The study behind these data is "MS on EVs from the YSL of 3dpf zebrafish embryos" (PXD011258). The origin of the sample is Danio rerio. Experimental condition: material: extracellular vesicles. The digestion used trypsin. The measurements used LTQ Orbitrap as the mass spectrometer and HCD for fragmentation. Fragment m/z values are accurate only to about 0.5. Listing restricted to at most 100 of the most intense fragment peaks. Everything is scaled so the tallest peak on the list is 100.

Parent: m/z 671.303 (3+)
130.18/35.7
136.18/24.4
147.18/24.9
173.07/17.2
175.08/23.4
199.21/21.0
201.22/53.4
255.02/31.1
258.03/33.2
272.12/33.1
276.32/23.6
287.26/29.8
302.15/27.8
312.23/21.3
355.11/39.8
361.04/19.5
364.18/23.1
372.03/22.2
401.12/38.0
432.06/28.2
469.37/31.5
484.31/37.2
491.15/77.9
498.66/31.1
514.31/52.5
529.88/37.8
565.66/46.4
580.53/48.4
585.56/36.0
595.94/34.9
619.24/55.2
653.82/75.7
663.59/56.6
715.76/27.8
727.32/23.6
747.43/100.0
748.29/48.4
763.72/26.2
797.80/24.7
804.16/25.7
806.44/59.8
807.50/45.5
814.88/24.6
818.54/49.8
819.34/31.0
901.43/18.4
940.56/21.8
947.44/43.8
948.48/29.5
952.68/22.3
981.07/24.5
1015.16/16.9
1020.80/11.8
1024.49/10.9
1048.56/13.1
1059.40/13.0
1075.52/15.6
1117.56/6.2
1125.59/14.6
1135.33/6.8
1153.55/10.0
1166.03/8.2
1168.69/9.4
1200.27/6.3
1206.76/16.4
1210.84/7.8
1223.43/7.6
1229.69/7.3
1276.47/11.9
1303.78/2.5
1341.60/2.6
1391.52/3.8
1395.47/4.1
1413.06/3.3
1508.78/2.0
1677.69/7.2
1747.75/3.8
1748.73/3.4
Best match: [Carbamidomethyl]-TQNIYEMQEAGAQGVC[Carbamidomethyl]R
Confidence in the match: 75%
Peak assignments: 747.43 -> y7 | 491.15 -> y4 | 806.44 -> b6 or y14^2 | 619.24 -> y5 | 514.31 -> b4 | 818.54 -> y8 | 748.29 -> y7 iso1 | 947.44 -> y9 | 401.12 -> b3 | 819.34 -> y8 iso1 | 287.26 -> b2 | 948.48 -> y9 iso1 | 136.18 -> imm. Y | 175.08 -> y1 | 1206.76 -> y11 | 1075.52 -> y10 | 1677.69 -> b15